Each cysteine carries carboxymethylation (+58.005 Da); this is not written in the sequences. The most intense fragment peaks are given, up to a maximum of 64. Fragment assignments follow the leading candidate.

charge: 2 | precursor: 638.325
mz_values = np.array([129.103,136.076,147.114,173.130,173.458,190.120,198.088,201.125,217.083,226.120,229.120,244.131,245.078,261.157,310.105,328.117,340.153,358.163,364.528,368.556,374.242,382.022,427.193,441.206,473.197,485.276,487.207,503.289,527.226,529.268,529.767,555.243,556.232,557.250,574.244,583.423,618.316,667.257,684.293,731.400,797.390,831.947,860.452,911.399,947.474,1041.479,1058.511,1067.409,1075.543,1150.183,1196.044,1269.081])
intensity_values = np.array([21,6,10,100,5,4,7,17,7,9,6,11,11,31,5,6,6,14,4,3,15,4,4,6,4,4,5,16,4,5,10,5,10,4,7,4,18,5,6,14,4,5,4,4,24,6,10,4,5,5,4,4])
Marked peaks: 147.114: y1 +K | 261.157: y2 +N | 374.242: y3 +I | 503.289: y4 +E | 618.316: y5 +D | 731.400: y6 +L | 860.452: y7 +E | 947.474: y8 +S | 1075.543: y9 +Q | 201.125: b2 +SL | 129.103: y1-H2O | 244.131: y2-NH3 | 485.276: y4-H2O | 1058.511: y9-NH3 | 529.268: y9-H2O++ | 529.767: y9-NH3++ | 173.130: a2 | 217.083: internal-SE | 229.120: internal-LD | 245.078: internal-DE | 340.153: internal-ELD-H2O | 358.163: internal-ELD | 487.207: internal-ELDE
Putative IDs: {"SLQSELDEINK": 0.99}
Calculated mass: 1274.6354 Da
Intensity explained: 71%
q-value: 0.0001
Species: Homo sapiens
Measured neutral mass: 1274.635 Da
Order not shown by the fragments: S1-L2

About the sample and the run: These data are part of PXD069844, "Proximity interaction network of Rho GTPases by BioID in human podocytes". Organism: Homo sapiens. The sample: material: immortalized podocytes, streptavidin pulldown; treatment: BioID bait Cdc42; genotype: nucleotide-free mutant. Proteolytic enzyme: trypsin. What were the spectra measured on? Orbitrap Fusion.